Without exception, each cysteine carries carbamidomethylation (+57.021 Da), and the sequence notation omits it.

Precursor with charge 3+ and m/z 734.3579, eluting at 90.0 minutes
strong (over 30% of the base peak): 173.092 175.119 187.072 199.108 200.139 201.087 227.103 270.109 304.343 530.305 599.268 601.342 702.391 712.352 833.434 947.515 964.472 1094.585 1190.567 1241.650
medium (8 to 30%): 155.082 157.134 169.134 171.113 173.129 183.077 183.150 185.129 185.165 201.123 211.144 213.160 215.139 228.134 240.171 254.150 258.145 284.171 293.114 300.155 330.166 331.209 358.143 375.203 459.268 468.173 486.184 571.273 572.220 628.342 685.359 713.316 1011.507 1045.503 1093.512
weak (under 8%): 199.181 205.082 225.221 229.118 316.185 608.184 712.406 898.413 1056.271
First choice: EAVPGDSELLPEMMTAAQGVR (confident, 99%)
Modifications: none
Monoisotopic mass: 2200.0504 Da
Precursor error: +0.7 ppm
Explained intensity: 52%
Bonds covered: 13 of 20
Observed mass: 2200.052 Da
Order not shown by the fragments: E1-A2, P4-L9, G19-V20
Ions assigned: 1190.57 -> y11 | 201.09 -> b2 | 599.27 -> int. PGDSEL | 702.39 -> y7 | 270.11 -> int. PGD | 833.43 -> y8 | 530.31 -> y5 | 173.09 -> a2 | 175.12 -> y1 | 964.47 -> y9 | 601.34 -> y6 | 486.18 -> int. PGDSE | 254.15 -> int. VPG | 331.21 -> y3 | 459.27 -> y4 | 358.14 -> int. PEM | 183.08 -> b2-H2O | 330.17 -> int. SEL | 685.36 -> y7-NH3 | 1011.51 -> b10 | 300.16 -> b3 | 1093.51 -> y10 | 898.41 -> b9

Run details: The protease here was trypsin. Acquisition was done on Q Exactive.